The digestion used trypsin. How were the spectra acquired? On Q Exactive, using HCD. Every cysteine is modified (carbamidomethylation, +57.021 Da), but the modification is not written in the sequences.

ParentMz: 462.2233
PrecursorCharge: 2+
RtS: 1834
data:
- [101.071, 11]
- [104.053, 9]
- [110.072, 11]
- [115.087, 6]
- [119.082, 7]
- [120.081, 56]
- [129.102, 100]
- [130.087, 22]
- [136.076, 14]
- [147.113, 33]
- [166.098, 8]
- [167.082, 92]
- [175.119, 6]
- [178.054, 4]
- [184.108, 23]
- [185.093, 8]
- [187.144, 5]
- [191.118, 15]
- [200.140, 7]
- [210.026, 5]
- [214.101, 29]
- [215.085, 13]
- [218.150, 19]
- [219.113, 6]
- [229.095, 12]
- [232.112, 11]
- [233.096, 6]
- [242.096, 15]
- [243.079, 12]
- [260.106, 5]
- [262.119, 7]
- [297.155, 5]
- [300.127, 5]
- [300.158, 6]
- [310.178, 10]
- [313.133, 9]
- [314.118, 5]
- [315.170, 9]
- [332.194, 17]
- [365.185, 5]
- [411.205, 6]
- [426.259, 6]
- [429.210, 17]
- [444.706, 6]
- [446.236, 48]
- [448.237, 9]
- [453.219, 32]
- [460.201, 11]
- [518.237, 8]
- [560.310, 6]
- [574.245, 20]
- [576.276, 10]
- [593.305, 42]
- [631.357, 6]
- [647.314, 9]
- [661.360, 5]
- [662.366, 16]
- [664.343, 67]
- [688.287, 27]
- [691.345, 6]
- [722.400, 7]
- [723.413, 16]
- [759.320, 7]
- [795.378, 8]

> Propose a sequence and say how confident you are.
QMAFNNAK
Confidence in the match: 0.99

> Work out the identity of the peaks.
a1+ at 101.071; imm(M) at 104.053; imm(F) at 120.081; y1-H2O+ at 129.102; y1-NH3+ at 130.087; y1+ at 147.113; int. AF-CO at 191.118; y2-H2O+ at 200.140; y2+ at 218.150; int. AF at 219.113; int. NN at 229.095; a2+ at 232.112; b2-H2O+ at 242.096; b2-NH3+ at 243.079; b2+ at 260.106; int. FN at 262.119; y5++ at 297.155; b3-H2O+ at 313.133; b3-NH3+ at 314.118; y3-NH3+ at 315.170; y3+ at 332.194; y4-NH3+ at 429.210; y4+ at 446.236; p-H2O++ at 453.219; b4-H2O+ at 460.201; b5-H2O+ at 574.245; y5-NH3+ at 576.276; y5+ at 593.305; y6-NH3+ at 647.314; y6+ at 664.343; b6-H2O+ at 688.287; b7-H2O+ at 759.320; y7+ at 795.378

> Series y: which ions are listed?
y1, y2, y3, y4, y5, y6 and y7.

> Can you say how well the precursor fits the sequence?
Calculation gives m/z 462.2238, hence an error of -1.1 ppm.

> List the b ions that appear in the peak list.
b2.